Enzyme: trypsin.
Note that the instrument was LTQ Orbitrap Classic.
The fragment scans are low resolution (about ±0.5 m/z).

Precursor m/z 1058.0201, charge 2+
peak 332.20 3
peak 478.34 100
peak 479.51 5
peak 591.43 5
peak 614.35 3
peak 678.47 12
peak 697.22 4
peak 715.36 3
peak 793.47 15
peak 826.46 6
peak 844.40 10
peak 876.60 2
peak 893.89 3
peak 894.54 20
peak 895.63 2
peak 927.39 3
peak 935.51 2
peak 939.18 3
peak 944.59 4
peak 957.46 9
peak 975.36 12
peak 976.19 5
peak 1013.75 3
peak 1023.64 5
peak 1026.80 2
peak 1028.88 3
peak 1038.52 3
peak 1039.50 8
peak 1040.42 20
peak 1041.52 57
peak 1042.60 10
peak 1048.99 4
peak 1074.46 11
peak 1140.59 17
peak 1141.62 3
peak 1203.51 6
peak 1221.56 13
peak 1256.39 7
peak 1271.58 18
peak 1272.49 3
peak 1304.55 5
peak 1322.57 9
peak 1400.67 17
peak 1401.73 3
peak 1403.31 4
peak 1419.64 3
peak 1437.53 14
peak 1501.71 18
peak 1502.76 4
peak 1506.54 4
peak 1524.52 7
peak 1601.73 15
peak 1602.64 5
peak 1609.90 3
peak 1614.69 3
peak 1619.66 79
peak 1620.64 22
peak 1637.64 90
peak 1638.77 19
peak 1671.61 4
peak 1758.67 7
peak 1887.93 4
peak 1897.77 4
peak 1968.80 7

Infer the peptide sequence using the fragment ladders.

With m/z 1058.0201 and charge 2+, the precursor has a neutral mass of 2114.026 Da.

The y-ion series, read from the C-terminus, with a start of 19.018 (water plus a proton):
y? 478.34: +459.32 = an unresolved gap
y? 591.43: +113.09 = L/I
y? 678.47: +87.04 = S
y? 793.47: +115.00 = D
y? 894.54: +101.07 = T
y? 1041.52: +146.98 = F
y? 1140.59: +99.07 = V
y? 1271.58: +130.99 = M
y? 1400.67: +129.09 = E
y? 1501.71: +101.04 = T
y? 1614.69: +112.98 = L/I
y? 1887.93: +273.24 = tentatively S + W, order unknown
From the last y ion to the whole peptide (MH+): 227.10 = tentatively A + R, or K/Q + V, or L/I + N, order unknown

b ladder from the N-terminus, baseline proton = 1.007:
b? 614.35: +613.34 = an unresolved gap
b? 715.36: +101.01 = T
b? 844.40: +129.04 = E
b? 975.36: +130.96 = M
b? 1074.46: +99.10 = V
b? 1221.56: +147.10 = F
b? 1322.57: +101.01 = T
b? 1437.53: +114.96 = D
b? 1637.64: +200.11 = tentatively A + E, or C + P, or L/I + S, or T + V, order unknown
b? 1897.77: +260.13 = tentatively E + M, or F + L/I, or L/I + M(+15.99), or P + Y, order unknown
b? 1968.80: +71.03 = A
Taking water and the last b ion from MH+ leaves 128.22 = K/Q

Putting the steps together: [gap 227.10][gap 273.24]LTEMVFTDSL[gap 260.13]A(K/Q). This is not a full sequence. Each L may be isoleucine.

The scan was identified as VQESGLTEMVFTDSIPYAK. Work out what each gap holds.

VQ accounts for the 227.10 gap (calc. 227.127).
ESG accounts for the 273.24 gap (calc. 273.096).
PY accounts for the 260.13 gap (calc. 260.116).
Calculated mass 2114.024 Da; observed 2114.026 Da.

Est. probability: 99%
Annotation: [(478.34, "y4"), (1637.64, "b15"), (1619.66, "b15-H2O"), (1041.52, "y9"), (1620.64, "b15-H2O 13C"), (894.54, "y8"), (1638.77, "b15 13C"), (1271.58, "y11"), (1501.71, "y13"), (1140.59, "y10"), (1400.67, "y12"), (793.47, "y7"), (1437.53, "b13"), (1221.56, "b11"), (975.36, "b9"), (678.47, "y6"), (1074.46, "b10"), (1042.60, "y9 13C"), (844.40, "b8"), (1322.57, "b12"), (957.46, "b9-H2O"), (1968.80, "b18"), (1203.51, "b11-H2O"), (826.46, "b8-H2O"), (1304.55, "b12-H2O"), (479.51, "y4 13C"), (976.19, "b9 13C"), (1023.64, "y9-H2O"), (591.43, "y5"), (1506.54, "b14-H2O"), (944.59, "y17++"), (1048.99, "precursor-H2O++"), (1502.76, "y13 13C"), (697.22, "b7-H2O"), (1897.77, "b17"), (1887.93, "y17"), (1419.64, "b13-H2O"), (715.36, "b7"), (1272.49, "y11 13C"), (614.35, "b6"), (1614.69, "y14"), (1141.62, "y10 13C"), (1401.73, "y12 13C"), (895.63, "y8 13C"), (935.51, "y17-H2O++")]